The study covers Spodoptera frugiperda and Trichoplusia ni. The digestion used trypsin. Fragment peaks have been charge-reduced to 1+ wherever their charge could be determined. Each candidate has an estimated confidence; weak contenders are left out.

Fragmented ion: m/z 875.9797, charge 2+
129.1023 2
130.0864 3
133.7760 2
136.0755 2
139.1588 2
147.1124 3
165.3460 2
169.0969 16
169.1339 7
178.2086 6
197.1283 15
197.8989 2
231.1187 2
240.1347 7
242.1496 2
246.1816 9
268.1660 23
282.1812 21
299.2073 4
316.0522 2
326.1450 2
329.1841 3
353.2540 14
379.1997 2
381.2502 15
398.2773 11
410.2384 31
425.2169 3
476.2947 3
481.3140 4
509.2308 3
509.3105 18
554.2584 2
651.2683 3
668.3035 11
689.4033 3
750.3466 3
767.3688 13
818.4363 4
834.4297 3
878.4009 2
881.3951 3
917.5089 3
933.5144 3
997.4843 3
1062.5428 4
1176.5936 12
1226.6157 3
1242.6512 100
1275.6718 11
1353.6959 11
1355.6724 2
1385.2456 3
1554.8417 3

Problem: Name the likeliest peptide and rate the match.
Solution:
- VPALQPNNVENVMVVK	0.98

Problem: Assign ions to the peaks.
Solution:
* 129.1023 = y1-H2O+
* 130.0864 = y1-NH3+
* 147.1124 = y1+
* 169.0969 = int PA
* 169.1339 = a2+
* 197.1283 = b2+
* 231.1187 = int VM
* 242.1496 = int LQ
* 246.1816 = y2+
* 268.1660 = b3+
* 282.1812 = int PAL
* 326.1450 = int PNN
* 353.2540 = a4+
* 381.2502 = b4+
* 410.2384 = int PALQ
* 425.2169 = int PNNV
* 476.2947 = y4+
* 481.3140 = a5+
* 509.3105 = b5+
* 554.2584 = int PNNVE
* 668.3035 = int PNNVEN
* 689.4033 = y6+
* 818.4363 = y7+
* 917.5089 = y8+
* 933.5144 = b9+
* 1062.5428 = b10+
* 1176.5936 = b11+
* 1242.6512 = y11+
* 1275.6718 = b12+
* 1353.6959 = y12-NH3+
* 1554.8417 = y14+

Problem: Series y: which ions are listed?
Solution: y1, y2, y4, y6, y7, y8, y11 and y14.

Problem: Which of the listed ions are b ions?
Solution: b2, b3, b4, b5, b9, b10, b11 and b12.

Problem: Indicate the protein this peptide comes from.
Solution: Uncharacterized protein LOC113498285 (LOC113498285, A0A7E5W162, Trichoplusia ni), residues 176 to 191.

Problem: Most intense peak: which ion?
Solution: m/z 1242.6512: y11+, the last 11 residues (PNNVENVMVVK), charge 1+.